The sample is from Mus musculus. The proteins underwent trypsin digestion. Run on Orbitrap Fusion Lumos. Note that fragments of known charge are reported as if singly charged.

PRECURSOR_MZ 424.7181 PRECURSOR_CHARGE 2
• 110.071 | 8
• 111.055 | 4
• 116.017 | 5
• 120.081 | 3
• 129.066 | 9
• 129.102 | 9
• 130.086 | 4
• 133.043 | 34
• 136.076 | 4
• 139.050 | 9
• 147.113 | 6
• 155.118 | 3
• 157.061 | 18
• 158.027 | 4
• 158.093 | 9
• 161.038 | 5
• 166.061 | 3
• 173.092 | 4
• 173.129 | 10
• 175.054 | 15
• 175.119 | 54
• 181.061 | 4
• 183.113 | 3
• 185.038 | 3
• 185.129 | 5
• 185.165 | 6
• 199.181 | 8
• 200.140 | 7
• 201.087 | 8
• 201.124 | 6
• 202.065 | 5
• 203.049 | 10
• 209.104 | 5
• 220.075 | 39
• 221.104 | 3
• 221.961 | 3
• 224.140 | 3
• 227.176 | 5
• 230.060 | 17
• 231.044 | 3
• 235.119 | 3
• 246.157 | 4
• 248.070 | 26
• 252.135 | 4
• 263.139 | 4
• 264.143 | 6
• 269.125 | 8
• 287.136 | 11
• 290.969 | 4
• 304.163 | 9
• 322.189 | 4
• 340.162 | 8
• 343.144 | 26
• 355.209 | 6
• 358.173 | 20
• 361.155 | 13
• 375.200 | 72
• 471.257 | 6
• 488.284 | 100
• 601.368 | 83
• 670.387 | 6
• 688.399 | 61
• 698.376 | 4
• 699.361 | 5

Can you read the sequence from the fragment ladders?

The precursor ion at m/z 424.7181 carries charge 2+, so its neutral mass is 847.422 Da.

We read the y series from the C-terminus, starting from water plus a proton (19.018):
y1 175.119: +156.101 = R
y2 304.163: +129.044 = E
y3 375.200: +71.037 = A
y4 488.284: +113.084 = L/I
y5 601.368: +113.084 = L/I
y6 688.399: +87.031 = S
Spacing between the final y ion and MH+: 160.03 = C(+57.02)

Series: b; read from: N-terminus; start: a proton (1.007):
b2 248.070: +247.063 = a mass that would fit C(+57.02) + S
b3 361.155: +113.085 = L/I

Matched peptide: C(cam)SLIAER. Calculated mass: 847.422 Da. Note that the steps do not separate L from I.

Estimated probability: 0.99
Assignments: 175.119 [y1] | 304.163 [y2] | 375.200 [y3] | 488.284 [y4] | 601.368 [y5] | 688.399 [y6] | 248.070 [b2] | 361.155 [b3] | 158.093 [y1-NH3] | 287.136 [y2-NH3] | 358.173 [y3-NH3] | 471.257 [y4-NH3] | 670.387 [y6-H2O] | 230.060 [b2-H2O] | 343.144 [b3-H2O] | 133.043 [a1] | 220.075 [a2] | 173.092 [int(AE-CO)] | 173.129 [int(SL-CO)] | 183.113 [int(SL-H2O)] | 185.129 [int(IA)] | 199.181 [int(LI-CO)] | 201.087 [int(AE)] | 201.124 [int(SL)] | 227.176 [int(LI)]